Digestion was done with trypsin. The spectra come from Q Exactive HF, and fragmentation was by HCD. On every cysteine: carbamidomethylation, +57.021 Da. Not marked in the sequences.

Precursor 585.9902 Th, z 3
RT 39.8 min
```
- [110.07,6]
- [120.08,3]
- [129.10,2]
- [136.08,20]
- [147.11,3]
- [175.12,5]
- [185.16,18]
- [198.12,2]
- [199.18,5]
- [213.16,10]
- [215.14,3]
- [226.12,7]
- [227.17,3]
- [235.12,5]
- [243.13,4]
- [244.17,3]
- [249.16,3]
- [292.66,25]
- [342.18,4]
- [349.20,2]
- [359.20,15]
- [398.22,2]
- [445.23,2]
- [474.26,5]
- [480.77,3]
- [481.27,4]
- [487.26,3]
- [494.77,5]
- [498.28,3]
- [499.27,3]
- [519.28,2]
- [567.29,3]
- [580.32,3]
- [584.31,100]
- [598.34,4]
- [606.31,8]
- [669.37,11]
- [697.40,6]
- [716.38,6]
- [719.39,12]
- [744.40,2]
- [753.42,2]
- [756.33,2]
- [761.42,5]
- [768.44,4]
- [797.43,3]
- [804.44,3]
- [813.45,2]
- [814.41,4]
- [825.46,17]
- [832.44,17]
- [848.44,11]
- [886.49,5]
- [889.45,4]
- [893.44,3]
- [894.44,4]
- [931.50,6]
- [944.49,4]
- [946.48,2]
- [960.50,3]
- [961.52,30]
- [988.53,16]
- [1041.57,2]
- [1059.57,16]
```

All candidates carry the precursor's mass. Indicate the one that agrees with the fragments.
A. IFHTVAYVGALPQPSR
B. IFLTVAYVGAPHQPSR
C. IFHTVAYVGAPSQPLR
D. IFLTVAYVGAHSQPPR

Answer: A, IFHTVAYVGALPQPSR. b and y ions matched to peaks: 18 for A, 3 for B, 14 for C and 3 for D.

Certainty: 99%
Fragment assignments: H immonium 110.07, F immonium 120.08, Y immonium 136.08, y1 175.12, internal PQ-CO 198.12, internal PQ 226.12, y5 2+ 292.66, y3-NH3 342.18, y6 2+ 349.20, y3 359.20, b3 398.22, y4 487.26, b9 2+ 494.77, b4 499.27, y5-NH3 567.29, y5 584.31, b5 598.34, b6 669.37, y6 697.40, y7 768.44, a7 804.44, y8 825.46, b7 832.44, b8 931.50, b9 988.53, b10 1059.57